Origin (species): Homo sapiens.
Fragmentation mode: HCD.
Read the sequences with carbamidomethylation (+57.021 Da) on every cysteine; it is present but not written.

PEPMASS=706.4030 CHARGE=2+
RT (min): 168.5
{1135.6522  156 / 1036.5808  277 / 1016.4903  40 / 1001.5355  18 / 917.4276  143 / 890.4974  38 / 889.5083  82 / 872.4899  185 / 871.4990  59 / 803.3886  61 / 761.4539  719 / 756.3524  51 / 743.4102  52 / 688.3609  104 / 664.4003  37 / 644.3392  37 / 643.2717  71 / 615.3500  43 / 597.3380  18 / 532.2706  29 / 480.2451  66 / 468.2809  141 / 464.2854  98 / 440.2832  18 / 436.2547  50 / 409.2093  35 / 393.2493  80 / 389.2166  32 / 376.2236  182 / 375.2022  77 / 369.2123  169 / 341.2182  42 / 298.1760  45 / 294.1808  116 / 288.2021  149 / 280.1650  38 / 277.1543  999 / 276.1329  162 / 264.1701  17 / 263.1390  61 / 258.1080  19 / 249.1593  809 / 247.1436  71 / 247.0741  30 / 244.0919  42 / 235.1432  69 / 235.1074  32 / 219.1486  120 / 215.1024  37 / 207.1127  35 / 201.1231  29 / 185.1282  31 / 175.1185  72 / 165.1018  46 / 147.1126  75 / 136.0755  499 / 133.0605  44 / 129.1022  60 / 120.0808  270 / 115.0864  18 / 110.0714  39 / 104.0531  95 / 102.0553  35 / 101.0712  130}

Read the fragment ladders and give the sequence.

Precursor m/z = 706.4030, charge = 2+, neutral mass = 1410.791 Da.

y series, C-terminal residue first, counted from water plus a proton (19.018):
y1 147.1126: +128.0948 = K
y2 294.1808: +147.0682 = F
y3 393.2493: +99.0685 = V
y4 464.2854: +71.0361 = A
y6 664.4003: +200.1149 = possibly L/I + S, or T + V
y7 761.4539: +97.0536 = P
y8 889.5083: +128.0544 = Q
y9 1036.5808: +147.0725 = F
y10 1135.6522: +99.0714 = V
Step from the final y ion to the whole peptide (MH+): 276.15 = possibly L/I + Y

b ladder from the N-terminus, baseline proton = 1.007:
b2 277.1543: +276.1470 = possibly L/I + Y
b3 376.2236: +99.0693 = V

That gives <276.1470>VFQP<200.1149>AVFK; these steps do not settle the rest.

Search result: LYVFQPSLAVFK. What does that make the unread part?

276.1470 Da is LY, whose residues add up to 276.147.
200.1149 Da is SL, whose residues add up to 200.116.
Its calculated mass is 1410.791 Da, and the precursor gives 1410.791.

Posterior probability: 99%
Matched peaks: y1 (147.1126); y2 (294.1808); y3 (393.2493); y4 (464.2854); y6 (664.4003); y7 (761.4539); y8 (889.5083); y9 (1036.5808); y10 (1135.6522); b2 (277.1543); b3 (376.2236); y1-H2O (129.1022); y8-H2O (871.4990); y8-NH3 (872.4899); y8-H2O^2+ (436.2547); b9-H2O (1001.5355); a2 (249.1593); int. LA (185.1282); int. SL (201.1231); int. VF-CO (219.1486); int. YV-CO (235.1432); int. VF (247.1436); int. YV (263.1390); int. FQ (276.1329); int. PSL-H2O (280.1650); int. PSL (298.1760); int. PSLA (369.2123); int. VFQ (375.2022); int. PSLAV (468.2809); int. PSLAVF (615.3500); imm(Q) (101.0712); imm(F) (120.0808); imm(Y) (136.0755)